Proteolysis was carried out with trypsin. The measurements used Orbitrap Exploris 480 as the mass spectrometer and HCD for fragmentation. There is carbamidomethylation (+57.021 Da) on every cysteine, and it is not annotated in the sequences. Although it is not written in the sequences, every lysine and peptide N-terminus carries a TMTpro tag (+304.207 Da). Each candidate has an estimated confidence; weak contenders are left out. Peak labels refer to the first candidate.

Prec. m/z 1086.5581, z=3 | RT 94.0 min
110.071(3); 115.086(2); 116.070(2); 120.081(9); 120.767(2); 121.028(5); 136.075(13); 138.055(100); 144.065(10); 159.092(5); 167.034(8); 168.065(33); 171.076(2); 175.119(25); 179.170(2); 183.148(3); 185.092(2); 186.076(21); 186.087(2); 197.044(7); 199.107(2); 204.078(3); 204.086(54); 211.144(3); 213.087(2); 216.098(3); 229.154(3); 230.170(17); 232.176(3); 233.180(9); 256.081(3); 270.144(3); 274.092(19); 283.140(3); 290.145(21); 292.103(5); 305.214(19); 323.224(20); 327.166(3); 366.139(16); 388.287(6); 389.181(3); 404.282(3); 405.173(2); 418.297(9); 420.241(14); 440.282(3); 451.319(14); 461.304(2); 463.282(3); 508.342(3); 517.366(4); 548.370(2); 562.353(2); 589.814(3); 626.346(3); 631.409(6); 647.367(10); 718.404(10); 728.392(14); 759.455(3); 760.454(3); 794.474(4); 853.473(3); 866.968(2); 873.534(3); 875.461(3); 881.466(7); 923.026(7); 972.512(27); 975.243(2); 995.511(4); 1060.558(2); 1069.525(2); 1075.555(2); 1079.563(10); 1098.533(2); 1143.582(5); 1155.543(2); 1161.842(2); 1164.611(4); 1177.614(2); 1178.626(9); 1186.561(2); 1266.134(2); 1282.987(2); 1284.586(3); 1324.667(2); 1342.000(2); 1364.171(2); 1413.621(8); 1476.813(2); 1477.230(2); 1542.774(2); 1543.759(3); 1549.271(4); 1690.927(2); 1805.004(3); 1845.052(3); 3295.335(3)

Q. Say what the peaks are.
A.
175.119	y1 +R
290.145	y2 +D
405.173	y3 +D
728.392	y6 +PII
875.461	y7 +F
972.512	y8 +P
759.455	y10(2+) +KL
1845.052	y13 +PTE
923.026	y13(2+)
420.241	b1 +D
647.367	b3 +IN
718.404	b4 +A
881.466	b5 +Y
995.511	b6 +N
1155.543	b7 +C
1284.586	b8 +E
1413.621	b9 +E
1143.582	b14(2+)
853.473	a5
760.454	int. PTEK
873.534	int. PTEKL
120.081	Imm-F
136.075	Imm-Y
305.214	intact tag

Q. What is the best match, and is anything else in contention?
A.
  DINAYNCEEPTEKLPFPIIDDR 99%

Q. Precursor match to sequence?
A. Error -1.4 ppm vs. calculated m/z 1086.5597.

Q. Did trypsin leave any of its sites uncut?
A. The count is 1, after K13.

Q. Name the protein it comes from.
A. Peroxiredoxin-6 (PRDX6, P30041), residues 85 to 106.